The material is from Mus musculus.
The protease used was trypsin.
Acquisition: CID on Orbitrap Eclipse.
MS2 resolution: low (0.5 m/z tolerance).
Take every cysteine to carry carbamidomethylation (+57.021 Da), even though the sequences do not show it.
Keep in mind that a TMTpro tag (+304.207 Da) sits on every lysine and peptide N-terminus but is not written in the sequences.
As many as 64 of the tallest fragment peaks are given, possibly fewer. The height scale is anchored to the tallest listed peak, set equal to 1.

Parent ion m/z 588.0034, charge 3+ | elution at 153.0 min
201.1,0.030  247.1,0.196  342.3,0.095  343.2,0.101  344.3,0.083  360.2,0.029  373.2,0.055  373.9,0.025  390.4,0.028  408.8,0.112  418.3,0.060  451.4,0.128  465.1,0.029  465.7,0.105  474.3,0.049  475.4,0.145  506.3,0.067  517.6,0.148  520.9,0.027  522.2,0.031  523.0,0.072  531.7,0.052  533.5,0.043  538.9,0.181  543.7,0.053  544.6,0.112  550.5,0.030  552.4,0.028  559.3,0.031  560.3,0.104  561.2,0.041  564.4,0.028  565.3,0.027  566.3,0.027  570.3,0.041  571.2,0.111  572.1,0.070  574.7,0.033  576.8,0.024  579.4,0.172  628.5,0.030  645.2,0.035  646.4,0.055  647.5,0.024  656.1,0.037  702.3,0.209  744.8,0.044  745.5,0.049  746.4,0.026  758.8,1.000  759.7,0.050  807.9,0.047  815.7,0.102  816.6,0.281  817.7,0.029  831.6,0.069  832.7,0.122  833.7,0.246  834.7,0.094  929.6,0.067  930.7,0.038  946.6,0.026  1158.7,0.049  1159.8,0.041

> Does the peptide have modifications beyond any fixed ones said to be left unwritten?
Nope.

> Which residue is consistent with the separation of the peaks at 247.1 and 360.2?
The separation is 113.1, consistent with leucine or isoleucine (L/I) at residue mass 113.1.

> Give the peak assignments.
247.1  y2
360.2  y3
833.7  y7
946.6  y8
533.5  b2
646.4  b3
745.5  b4
816.6  b5
929.6  b6
465.7  b6++
1158.7  b8
702.3  b10++
758.8  b11++
342.3  y3-H2O
647.5  b3 13C
746.4  b4 13C
817.7  b5 13C
834.7  y7 13C
930.7  b6 13C
1159.8  b8 13C

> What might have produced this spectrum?
VEIVAINDPFIDL
Confidence: very strong

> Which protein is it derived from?
Glyceraldehyde-3-phosphate dehydrogenase (Gapdh, P16858), residues 26 to 38 (shared; other genes: 2).